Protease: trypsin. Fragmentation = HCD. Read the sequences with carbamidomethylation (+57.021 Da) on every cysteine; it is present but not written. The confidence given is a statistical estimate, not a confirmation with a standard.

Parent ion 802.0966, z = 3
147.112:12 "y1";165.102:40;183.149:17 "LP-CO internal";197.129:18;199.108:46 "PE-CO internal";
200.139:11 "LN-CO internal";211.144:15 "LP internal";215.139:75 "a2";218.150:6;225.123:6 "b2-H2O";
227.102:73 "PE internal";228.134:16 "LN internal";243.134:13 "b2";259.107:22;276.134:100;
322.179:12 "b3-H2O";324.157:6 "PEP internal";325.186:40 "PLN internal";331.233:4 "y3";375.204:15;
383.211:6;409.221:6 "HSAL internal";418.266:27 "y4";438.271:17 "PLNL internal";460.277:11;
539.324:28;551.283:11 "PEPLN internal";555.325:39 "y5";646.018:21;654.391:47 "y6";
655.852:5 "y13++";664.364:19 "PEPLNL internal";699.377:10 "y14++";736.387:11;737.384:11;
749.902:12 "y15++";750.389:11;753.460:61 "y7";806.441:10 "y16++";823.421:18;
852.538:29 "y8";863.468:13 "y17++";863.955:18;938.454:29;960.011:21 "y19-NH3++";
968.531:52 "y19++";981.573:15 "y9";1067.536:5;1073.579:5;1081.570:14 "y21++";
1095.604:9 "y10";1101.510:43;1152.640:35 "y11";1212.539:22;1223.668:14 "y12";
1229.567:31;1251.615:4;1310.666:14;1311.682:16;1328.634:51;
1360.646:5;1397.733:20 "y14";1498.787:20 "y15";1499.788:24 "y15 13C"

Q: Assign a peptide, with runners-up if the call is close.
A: ELPEPLNLTSSAGNEVVVHSALK - confident
Another precursor seems to contribute: FQVQYDSFELEAK, 2+, precursor 802.39. Ions: y2 = 218.150; b2 = 276.134; b3 = 375.204; y4 = 460.277; y6 = 736.387; y7 = 823.421; y9 = 1101.510; y10 = 1229.567; y11 = 1328.634